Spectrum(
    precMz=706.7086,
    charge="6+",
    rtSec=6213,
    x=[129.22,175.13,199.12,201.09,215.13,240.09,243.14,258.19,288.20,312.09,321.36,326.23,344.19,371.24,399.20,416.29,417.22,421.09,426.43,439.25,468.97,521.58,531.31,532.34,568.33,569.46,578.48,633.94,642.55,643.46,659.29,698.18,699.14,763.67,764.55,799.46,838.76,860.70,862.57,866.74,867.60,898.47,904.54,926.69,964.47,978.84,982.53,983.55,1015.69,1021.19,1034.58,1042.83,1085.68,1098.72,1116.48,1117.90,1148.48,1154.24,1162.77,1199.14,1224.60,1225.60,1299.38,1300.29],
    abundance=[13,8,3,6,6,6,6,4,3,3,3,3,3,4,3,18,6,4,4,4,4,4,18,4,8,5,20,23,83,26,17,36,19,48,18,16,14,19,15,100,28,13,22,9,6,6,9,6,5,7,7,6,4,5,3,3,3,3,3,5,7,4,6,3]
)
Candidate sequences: {"LSTHELTSLLEKELEQSQKEASDLLEQNRLLQDQLR": "confident, 99%"}
Formula: C180H304N52O65
Precursor error: -0.0 ppm
Bonds covered: 19 of 35
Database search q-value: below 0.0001
Neutral mass: 4234.208 Da
Stretches of unproven order: L1-S2, T3-H4, L6-L9, L10-E11, K12-E15, S17-K19, S22-D23, L25-E26, N28-L31
Fragment assignments: 175.13 is y1; 201.09 is b2; 288.20 is y2; 399.20 is y3-17; 416.29 is y3; 417.22 is y3 isotope; 439.25 is b4; 531.31 is y4; 532.34 is y4 isotope; 568.33 is b5; 578.48 is y9^2; 642.55 is y10^2; 659.29 is y5; 763.67 is y12^2; 799.46 is b21^3; 862.57 is b15^2; 866.74 is b23^3; 898.47 is b24-18^3 or b24-17^3; 904.54 is b24^3; 926.69 is b16^2; 964.47 is b9-18; 982.53 is b9; 983.55 is b9 isotope; 1021.19 is y17^2; 1162.77 is b20^2; 1224.60 is b11; 1225.60 is b11 isotope; 1299.38 is b23^2

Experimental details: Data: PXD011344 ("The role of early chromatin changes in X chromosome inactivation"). Sample organism: Mus musculus. Proteolysis: trypsin. The fragmentation method was HCD, and the measurements were made on Orbitrap Fusion. Fragments were measured at unit resolution, so match them within 0.5 m/z.